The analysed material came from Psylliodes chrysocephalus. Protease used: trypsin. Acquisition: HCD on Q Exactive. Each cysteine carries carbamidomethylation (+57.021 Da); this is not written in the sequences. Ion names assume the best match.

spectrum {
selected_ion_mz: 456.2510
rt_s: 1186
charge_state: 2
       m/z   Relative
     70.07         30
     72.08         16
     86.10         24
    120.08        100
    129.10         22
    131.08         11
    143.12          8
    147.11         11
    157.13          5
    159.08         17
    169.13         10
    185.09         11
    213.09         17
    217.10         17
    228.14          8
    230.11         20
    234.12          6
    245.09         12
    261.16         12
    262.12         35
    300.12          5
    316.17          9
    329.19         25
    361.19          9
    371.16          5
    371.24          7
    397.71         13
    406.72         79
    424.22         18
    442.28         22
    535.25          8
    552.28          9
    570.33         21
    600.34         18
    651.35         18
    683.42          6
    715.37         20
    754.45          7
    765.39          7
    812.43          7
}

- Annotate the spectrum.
  y3 +PGR (329.19); y4 +I (442.28); y6 +SA (600.34); y7 +D (715.37); y8 +P (812.43); y8(2+) (406.72); y8-H2O(2+) (397.71); a2 (169.13); int. PDS (300.12); int. PDSA (371.16); imm. P (70.07); imm. V (72.08); imm. L/I (86.10)

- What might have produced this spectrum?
  * VPDSAIPGR [99%]
Likely interfering peptide: FNVQYNK (2+), giving y1 (147.11); y2 (261.16); b2 (262.12); b3 (361.19); y3 (424.22); y4 (552.28); y5 (651.35); y6 (765.39)